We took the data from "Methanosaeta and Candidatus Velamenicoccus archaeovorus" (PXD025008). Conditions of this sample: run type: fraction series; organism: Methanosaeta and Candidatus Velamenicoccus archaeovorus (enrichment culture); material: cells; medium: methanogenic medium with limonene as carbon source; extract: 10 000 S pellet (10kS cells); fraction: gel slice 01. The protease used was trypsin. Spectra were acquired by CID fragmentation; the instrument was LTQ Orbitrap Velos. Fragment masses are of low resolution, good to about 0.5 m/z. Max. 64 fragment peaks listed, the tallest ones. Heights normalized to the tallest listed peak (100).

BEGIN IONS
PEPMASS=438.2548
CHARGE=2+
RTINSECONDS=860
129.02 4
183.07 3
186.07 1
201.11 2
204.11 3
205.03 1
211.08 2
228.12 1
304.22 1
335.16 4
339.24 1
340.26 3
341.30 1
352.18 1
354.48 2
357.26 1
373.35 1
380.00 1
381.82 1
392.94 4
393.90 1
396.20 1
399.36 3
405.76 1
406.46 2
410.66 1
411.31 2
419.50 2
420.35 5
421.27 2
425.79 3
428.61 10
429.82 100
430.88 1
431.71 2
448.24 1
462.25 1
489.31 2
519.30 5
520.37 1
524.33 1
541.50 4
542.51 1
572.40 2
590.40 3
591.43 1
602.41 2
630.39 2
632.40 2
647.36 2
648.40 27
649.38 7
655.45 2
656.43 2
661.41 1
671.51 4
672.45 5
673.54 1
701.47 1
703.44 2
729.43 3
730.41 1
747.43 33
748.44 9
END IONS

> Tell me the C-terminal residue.
K, that is, lysine.

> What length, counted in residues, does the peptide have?
Number of residues: 8.

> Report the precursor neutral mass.
With 1.00728 as the proton mass, (m/z − 1.00728) × 2 = 874.495 Da.

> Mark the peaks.
m/z 204.11: y2
m/z 211.08: b2-NH3
m/z 335.16: y3
m/z 340.26: b3-NH3
m/z 411.31: b4-NH3
m/z 519.30: y5
m/z 520.37: y5 iso1
m/z 541.50: b5
m/z 542.51: b5 iso1
m/z 648.40: y6
m/z 649.38: y6 iso1
m/z 672.45: b6
m/z 673.54: b6 iso1
m/z 747.43: y7
m/z 748.44: y7 iso1

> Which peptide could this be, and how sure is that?
KVEAIMGK
Posterior probability: 99%

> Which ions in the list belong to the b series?
b5 and b6.

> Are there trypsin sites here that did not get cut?
1 in total, after K1.

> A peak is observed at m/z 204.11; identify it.
The ion observed at m/z 204.11 is y2. It represents the last 2 residues (GK), charge 1+.